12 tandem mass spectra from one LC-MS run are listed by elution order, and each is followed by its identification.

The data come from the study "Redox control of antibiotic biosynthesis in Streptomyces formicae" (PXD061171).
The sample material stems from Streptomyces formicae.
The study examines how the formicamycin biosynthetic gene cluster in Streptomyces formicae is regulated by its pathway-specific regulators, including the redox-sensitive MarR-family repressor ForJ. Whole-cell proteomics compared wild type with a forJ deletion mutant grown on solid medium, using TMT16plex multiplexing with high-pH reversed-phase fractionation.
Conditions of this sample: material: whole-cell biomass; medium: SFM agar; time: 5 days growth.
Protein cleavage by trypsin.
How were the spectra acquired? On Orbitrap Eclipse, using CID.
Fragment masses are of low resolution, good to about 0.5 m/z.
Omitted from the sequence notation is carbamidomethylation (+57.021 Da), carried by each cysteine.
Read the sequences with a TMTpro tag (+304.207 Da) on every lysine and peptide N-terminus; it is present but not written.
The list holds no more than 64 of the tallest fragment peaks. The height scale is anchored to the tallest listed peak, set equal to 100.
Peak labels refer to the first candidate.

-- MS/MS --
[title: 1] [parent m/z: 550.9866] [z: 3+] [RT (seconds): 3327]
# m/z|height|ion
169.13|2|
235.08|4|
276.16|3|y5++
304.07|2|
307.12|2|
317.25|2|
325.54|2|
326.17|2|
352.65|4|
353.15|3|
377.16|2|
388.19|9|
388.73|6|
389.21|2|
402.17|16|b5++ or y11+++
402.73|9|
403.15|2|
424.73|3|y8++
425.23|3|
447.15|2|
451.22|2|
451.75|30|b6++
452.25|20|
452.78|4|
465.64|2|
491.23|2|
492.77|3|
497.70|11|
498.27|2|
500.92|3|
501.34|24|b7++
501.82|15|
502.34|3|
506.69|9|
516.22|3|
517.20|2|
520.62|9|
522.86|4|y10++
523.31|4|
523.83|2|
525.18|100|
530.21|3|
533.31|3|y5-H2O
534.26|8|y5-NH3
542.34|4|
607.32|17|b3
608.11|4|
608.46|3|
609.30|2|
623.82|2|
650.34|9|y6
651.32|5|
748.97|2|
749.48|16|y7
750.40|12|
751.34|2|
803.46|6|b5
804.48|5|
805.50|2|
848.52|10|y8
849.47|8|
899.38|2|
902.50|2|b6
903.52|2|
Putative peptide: AACPVVVVPHAAR
Estimated confidence: probable, 90%

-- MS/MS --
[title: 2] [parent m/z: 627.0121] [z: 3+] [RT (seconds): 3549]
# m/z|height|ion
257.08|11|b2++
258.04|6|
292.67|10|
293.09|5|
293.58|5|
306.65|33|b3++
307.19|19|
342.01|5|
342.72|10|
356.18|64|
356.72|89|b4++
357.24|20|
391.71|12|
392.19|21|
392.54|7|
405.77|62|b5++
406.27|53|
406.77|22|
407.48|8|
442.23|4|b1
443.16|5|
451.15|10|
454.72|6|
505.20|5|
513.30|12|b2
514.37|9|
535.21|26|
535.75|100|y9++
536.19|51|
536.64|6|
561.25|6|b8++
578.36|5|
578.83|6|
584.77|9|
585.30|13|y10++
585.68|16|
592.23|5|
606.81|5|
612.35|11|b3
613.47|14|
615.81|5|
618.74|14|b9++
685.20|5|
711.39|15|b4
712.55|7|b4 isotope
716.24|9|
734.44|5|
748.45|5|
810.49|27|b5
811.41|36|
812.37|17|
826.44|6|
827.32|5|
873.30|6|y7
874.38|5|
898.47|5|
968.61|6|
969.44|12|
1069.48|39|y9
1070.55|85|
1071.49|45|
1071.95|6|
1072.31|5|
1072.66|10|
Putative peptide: HAVVVPVDDEEPLR
Estimated confidence: secure, 99%

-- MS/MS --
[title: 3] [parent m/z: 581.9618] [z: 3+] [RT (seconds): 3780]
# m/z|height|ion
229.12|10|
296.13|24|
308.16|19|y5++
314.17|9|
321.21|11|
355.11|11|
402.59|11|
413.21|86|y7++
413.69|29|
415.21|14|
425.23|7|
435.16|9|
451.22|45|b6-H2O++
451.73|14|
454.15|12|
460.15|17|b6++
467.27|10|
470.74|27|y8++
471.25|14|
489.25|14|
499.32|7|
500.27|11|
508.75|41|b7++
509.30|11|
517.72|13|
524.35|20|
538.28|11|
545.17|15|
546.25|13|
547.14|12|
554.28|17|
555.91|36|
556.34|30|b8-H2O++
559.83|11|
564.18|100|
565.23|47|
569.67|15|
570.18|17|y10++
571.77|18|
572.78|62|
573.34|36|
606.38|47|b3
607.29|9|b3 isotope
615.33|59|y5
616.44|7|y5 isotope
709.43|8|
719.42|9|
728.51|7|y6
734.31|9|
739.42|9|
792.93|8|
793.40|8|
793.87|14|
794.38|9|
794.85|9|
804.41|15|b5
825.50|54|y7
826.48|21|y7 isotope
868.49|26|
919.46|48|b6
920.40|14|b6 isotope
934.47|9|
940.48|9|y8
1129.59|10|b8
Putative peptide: EGDPTDPLPIDDR
Estimated confidence: probable, 90%

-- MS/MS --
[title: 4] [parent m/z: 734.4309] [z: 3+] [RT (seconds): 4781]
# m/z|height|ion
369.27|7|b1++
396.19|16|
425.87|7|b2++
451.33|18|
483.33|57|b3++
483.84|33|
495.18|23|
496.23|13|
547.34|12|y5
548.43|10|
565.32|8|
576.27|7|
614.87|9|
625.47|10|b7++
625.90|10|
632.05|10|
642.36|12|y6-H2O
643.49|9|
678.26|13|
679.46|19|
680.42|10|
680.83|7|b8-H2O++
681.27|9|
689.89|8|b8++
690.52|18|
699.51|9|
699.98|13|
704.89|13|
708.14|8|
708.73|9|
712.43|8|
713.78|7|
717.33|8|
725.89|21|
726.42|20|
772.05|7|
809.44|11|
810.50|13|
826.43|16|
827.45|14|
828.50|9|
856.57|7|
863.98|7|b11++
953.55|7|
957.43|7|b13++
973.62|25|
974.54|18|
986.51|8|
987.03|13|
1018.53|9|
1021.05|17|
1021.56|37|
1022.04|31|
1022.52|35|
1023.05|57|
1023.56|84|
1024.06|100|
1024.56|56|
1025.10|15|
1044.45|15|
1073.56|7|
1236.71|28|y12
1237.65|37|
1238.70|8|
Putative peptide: KIDAGGVEYLATSLR
Estimated confidence: probable, 90%

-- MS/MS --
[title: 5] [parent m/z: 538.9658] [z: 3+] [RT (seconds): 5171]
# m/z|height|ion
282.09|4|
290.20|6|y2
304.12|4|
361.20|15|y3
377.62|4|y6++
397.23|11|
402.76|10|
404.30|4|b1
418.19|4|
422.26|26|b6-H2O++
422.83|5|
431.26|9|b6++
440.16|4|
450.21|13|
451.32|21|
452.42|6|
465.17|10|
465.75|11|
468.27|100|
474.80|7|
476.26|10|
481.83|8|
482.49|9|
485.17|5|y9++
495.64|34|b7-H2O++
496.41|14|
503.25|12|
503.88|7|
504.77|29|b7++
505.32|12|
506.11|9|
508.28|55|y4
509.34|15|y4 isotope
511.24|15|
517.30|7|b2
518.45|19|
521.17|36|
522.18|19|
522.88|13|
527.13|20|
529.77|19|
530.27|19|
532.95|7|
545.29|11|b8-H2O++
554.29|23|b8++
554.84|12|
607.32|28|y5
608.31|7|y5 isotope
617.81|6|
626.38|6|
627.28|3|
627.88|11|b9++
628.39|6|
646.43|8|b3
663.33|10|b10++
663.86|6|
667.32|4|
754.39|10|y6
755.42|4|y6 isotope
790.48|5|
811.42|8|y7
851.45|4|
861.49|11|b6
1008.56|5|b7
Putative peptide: VLEGTGFVFADR
Estimated confidence: secure, 99%

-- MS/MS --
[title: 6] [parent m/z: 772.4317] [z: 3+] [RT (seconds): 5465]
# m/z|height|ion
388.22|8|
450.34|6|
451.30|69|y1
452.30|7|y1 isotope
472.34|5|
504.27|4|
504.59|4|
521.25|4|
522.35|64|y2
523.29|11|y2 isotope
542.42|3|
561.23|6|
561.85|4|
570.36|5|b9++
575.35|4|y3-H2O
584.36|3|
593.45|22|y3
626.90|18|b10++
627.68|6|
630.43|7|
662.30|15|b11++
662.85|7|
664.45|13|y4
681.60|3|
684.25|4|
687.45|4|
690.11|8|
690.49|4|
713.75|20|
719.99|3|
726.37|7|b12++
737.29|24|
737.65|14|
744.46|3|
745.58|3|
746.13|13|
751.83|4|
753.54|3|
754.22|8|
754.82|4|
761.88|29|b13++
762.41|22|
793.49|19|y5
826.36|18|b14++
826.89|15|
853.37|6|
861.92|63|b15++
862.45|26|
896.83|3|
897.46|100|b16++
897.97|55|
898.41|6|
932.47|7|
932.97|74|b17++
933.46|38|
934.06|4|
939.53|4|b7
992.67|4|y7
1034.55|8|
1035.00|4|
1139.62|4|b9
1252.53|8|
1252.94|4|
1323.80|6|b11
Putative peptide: TGGNYAASLLAQAEAAAK
Estimated confidence: secure, 99%

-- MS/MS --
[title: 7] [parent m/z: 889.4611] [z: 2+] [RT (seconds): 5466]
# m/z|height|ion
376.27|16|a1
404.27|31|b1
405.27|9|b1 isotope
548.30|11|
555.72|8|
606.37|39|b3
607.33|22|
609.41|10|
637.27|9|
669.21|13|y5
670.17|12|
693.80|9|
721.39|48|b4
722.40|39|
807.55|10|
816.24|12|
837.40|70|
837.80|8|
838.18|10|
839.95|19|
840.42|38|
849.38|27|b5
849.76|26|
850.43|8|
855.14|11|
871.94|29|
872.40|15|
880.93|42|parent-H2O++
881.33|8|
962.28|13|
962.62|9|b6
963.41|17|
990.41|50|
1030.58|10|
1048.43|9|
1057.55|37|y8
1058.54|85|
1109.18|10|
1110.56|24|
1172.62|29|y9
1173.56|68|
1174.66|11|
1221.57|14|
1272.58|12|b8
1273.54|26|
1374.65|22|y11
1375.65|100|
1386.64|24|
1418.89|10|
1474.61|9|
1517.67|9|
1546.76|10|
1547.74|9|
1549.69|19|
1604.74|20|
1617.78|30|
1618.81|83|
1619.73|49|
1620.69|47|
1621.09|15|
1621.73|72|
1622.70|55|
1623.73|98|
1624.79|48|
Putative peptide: VSDDQLFYLMSR
Estimated confidence: probable, 90%

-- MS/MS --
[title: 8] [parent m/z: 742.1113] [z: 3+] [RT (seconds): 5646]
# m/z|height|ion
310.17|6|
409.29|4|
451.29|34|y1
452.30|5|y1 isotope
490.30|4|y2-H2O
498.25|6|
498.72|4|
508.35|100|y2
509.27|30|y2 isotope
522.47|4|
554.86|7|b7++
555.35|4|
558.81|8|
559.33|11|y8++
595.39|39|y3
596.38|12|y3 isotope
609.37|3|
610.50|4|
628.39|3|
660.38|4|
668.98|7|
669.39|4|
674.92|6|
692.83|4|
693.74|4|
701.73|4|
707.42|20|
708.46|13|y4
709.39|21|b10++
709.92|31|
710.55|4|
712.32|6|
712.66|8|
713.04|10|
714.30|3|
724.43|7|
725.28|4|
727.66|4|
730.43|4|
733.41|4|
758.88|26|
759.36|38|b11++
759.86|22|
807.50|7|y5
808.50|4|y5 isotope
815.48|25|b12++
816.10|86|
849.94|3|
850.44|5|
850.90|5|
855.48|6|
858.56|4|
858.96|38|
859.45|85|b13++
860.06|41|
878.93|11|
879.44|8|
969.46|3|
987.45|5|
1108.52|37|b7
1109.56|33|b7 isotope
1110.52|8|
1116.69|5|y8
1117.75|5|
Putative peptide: NYIDQGIPLVVLSGK
Estimated confidence: probable, 90%

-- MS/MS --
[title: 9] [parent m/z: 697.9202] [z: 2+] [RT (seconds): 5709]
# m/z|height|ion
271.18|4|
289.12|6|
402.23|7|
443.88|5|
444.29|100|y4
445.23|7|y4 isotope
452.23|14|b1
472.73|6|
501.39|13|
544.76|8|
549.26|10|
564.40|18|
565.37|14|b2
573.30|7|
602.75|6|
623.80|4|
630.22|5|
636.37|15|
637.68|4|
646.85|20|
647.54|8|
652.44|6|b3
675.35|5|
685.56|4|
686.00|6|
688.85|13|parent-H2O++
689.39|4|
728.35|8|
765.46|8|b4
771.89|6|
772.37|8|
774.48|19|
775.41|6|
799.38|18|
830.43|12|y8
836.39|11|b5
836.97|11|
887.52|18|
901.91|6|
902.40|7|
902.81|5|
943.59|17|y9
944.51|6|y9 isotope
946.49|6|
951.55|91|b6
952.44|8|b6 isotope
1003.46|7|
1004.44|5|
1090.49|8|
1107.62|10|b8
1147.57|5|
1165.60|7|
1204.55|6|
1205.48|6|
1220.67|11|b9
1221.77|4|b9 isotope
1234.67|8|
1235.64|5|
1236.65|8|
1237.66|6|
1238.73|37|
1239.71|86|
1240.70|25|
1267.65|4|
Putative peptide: FLSIADGVLR
Estimated confidence: secure, 99%

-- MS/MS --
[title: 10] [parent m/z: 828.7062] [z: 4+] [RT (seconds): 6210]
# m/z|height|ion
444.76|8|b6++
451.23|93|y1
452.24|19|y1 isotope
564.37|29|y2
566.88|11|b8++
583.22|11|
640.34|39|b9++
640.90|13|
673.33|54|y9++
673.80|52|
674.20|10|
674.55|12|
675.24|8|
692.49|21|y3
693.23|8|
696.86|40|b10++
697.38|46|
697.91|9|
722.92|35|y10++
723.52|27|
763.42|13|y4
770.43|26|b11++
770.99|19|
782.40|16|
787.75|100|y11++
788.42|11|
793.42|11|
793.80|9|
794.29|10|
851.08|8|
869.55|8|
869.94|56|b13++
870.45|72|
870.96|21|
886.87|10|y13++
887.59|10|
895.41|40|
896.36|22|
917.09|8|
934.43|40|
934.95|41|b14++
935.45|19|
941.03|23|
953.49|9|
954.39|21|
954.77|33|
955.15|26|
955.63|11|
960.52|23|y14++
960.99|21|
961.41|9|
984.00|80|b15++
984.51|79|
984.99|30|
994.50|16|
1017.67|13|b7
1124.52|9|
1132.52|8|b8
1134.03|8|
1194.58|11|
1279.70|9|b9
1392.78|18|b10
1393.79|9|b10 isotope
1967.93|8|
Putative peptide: AVSLNVEDFIFQAEVPQEEVAQIK
Estimated confidence: secure, 99%

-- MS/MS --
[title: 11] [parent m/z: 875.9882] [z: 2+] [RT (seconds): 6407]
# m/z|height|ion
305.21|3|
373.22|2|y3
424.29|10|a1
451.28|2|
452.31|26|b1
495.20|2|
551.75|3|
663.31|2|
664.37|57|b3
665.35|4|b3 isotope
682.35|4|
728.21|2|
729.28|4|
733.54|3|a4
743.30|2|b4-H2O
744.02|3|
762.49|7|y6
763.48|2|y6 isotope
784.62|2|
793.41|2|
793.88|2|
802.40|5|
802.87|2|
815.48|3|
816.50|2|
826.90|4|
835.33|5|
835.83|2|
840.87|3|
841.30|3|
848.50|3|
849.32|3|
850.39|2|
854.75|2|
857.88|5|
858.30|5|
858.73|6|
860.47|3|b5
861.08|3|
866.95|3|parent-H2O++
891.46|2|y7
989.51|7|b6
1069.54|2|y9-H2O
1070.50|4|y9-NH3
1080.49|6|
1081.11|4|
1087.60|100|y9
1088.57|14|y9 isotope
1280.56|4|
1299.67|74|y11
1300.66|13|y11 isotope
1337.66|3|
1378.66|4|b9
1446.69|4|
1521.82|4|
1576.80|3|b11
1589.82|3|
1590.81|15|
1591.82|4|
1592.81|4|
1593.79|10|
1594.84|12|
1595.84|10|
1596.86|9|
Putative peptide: FPDPVELFEVVR
Estimated confidence: secure, 99%

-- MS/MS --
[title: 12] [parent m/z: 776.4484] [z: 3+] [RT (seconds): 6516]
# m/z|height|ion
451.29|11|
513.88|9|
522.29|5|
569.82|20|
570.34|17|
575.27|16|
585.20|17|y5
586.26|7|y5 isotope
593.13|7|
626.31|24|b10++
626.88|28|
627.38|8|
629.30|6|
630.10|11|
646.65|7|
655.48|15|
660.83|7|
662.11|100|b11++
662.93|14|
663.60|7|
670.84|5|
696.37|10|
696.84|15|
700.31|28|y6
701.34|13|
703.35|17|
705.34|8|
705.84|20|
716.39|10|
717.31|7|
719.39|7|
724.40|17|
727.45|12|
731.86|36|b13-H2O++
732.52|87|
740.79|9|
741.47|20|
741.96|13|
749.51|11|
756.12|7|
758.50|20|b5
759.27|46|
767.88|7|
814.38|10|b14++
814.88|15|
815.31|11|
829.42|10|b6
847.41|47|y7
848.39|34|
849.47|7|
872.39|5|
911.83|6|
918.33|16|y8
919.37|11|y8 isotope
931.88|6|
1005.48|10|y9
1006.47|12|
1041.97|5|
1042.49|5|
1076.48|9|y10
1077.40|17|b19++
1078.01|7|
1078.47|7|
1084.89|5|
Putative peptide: ATALPAPVLLASAFDPELAR
Estimated confidence: probable, 90%